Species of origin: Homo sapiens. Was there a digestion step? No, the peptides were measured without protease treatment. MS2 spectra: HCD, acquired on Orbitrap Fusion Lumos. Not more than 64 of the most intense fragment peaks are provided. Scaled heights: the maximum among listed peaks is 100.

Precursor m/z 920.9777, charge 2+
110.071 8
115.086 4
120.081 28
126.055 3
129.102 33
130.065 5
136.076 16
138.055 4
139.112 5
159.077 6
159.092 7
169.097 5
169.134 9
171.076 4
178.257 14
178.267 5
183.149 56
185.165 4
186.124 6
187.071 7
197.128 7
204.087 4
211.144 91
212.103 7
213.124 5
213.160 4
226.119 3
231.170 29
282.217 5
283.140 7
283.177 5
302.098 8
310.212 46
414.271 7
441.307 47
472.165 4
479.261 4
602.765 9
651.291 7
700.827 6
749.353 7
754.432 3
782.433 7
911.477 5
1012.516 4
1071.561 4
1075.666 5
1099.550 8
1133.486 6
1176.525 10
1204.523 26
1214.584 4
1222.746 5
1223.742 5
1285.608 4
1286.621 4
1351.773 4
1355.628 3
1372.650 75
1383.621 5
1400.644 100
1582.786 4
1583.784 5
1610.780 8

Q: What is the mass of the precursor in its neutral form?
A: A neutral mass of 1839.941 Da follows from (m/z − 1.00728) × 2.

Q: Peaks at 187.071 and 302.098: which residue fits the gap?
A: The spacing of 115.027 matches aspartate (D), whose residue mass is 115.027.

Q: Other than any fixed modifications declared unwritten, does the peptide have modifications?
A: No, nothing to report.

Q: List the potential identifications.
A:
#1 DADSTEFRPNAPVPLVI - 0.99

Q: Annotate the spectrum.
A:
| m/z | ion |
|---|---|
| 231.17 | y_2 |
| 441.31 | y_4 |
| 1075.67 | y_10 |
| 1351.77 | y_12 |
| 187.07 | b_2 |
| 302.10 | b_3 |
| 1133.49 | b_10 |
| 1204.52 | b_11 |
| 602.77 | b_11++ |
| 651.29 | b_12++ |
| 1400.64 | b_13 |
| 700.83 | b_13++ |
| 749.35 | b_14++ |
| 1610.78 | b_15 |
| 213.16 | y_2-H2O |
| 472.17 | b_5-H2O |
| 1383.62 | b_13-NH3 |
| 159.08 | a_2 |
| 1176.53 | a_11 |
| 1372.65 | a_13 |
| 1582.79 | a_15 |
| 283.14 | int PNA |
| 310.21 | int VPL |
| 479.26 | int PNAPV |
| 120.08 | imm(F) |
| 1583.78 | a_15 13C |

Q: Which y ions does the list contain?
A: y2, y4, y10 and y12.